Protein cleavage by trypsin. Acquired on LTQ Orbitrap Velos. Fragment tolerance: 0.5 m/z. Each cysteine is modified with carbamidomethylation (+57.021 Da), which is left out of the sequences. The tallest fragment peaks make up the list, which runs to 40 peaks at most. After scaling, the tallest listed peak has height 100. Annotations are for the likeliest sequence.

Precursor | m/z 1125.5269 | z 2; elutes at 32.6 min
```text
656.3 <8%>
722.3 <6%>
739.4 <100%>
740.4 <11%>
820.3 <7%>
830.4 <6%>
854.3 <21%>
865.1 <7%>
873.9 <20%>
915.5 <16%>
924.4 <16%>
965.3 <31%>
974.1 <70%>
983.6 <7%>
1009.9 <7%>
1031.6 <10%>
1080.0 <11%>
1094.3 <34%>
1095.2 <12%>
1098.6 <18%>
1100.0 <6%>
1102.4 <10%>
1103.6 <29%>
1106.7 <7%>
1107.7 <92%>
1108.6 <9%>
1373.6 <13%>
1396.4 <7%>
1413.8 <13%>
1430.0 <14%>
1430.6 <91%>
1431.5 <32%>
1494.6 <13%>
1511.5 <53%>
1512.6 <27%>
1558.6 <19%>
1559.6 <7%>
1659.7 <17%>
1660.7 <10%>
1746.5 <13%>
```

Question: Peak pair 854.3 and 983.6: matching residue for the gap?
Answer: Spacing 129.3 -> glutamate (E), residue mass 129.0.

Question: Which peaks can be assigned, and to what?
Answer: {"y(5)": 739.4, "y(6)": 854.3, "y(7)": 983.6, "y(10)": 1373.6, "y(11)": 1430.6, "y(12)": 1558.6, "y(13)": 1659.7, "y(13)^2": 830.4, "y(14)": 1746.5, "y(14)^2": 873.9, "y(15)^2": 924.4, "y(16)^2": 974.1, "y(17)^2": 1031.6, "b(8)": 820.3, "b(13)": 1396.4, "b(14)": 1511.5, "y(5)-NH3": 722.3, "y(15)-H2O^2": 915.5, "b(11)-H2O": 1102.4, "b(11)-NH3": 1103.6, "b(14)-NH3": 1494.6, "y(5) isotope": 740.4, "y(11) isotope": 1431.5, "b(14) isotope": 1512.6, "y(12) isotope": 1559.6, "y(13) isotope": 1660.7}

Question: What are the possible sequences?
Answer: TSDVTSTKGNEFEDYCLKR (99%)

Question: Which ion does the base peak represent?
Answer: m/z 739.4 is identified as y(5), representing the last 5 residues (YCLKR), charge 1+.

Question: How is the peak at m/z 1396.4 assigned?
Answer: The signal at m/z 1396.4 corresponds to b(13), namely the first 13 residues (TSDVTSTKGNEFE), charge 1+.